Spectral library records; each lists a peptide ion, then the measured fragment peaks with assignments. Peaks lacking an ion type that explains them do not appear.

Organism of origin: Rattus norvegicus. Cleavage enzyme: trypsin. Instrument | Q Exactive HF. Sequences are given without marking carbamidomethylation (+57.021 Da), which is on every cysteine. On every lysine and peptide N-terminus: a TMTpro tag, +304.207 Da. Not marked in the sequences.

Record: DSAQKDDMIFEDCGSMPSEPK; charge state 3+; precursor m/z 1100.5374
[2308.073, 0.20] b15, [2280.075, 0.08] a15, [2221.042, 0.09] b14, [2164.013, 0.07] b13, [2003.982, 0.23] b12,
[1888.961, 0.13] b11, [1759.914, 0.15] b10, [1731.919, 0.06] a10, [1612.847, 0.41] b9, [1584.852, 0.06] a9,
[1499.763, 0.43] b8, [1471.771, 0.04] a8, [1368.722, 0.43] b7, [1296.624, 0.07] y9, [1253.697, 0.17] b6,
[1220.057, 0.04] b16++, [1136.595, 0.04] y8, [1079.569, 0.03] y7, [992.542, 0.10] y6, [861.498, 0.85] y5,
[843.487, 0.04] y5-H2O, [764.447, 0.09] y4, [706.367, 0.06] b4, [677.415, 0.04] y3, [659.403, 0.07] y3-H2O,
[578.310, 0.05] b3, [548.372, 1.00] y2, [507.274, 0.03] b2, [451.319, 0.15] y1, [420.241, 0.14] b1,
[392.249, 0.05] a1, [305.214, 0.10] intact tag
Certainty: 0.99

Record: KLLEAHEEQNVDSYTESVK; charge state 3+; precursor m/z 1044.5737
[3131.706, 1.00] precursor, [2681.391, 0.05] b18, [2663.387, 0.10] b18-H2O, [2582.327, 0.06] b17, [2564.314, 0.09] b17-H2O,
[2495.293, 0.08] b16, [2477.275, 0.06] b16-H2O, [2366.249, 0.05] b15, [2348.239, 0.07] b15-H2O, [2265.205, 0.06] b14,
[2247.190, 0.09] b14-H2O, [2102.138, 0.12] b13, [2084.126, 0.12] b13-H2O, [2039.982, 0.04] y15, [2015.107, 0.44] b12,
[1997.085, 0.08] b12-H2O, [1968.948, 0.07] y14, [1900.079, 0.31] b11, [1872.081, 0.10] a11, [1801.009, 0.58] b10,
[1782.990, 0.06] b10-H2O, [1773.016, 0.08] a10, [1702.844, 0.05] y12, [1686.967, 0.32] b9, [1658.972, 0.08] a9,
[1573.803, 0.04] y11, [1558.910, 0.41] b8, [1530.916, 0.19] a8, [1445.746, 0.10] y10, [1429.867, 0.42] b7,
[1401.871, 0.09] a7, [1331.702, 0.06] y9, [1300.824, 0.33] b6, [1272.831, 0.37] a6, [1232.635, 0.31] y8,
[1214.619, 0.04] y8-H2O, [1163.765, 0.32] b5, [1117.607, 0.31] y7, [1092.728, 0.33] b4, [1030.574, 0.14] y6,
[963.685, 0.12] b3, [867.511, 0.28] y5, [850.601, 0.09] b2, [737.517, 0.12] b1, [550.389, 0.12] y2,
[451.320, 0.35] y1, [305.215, 0.05] intact tag, [110.071, 0.04] imm H
Certainty: 0.99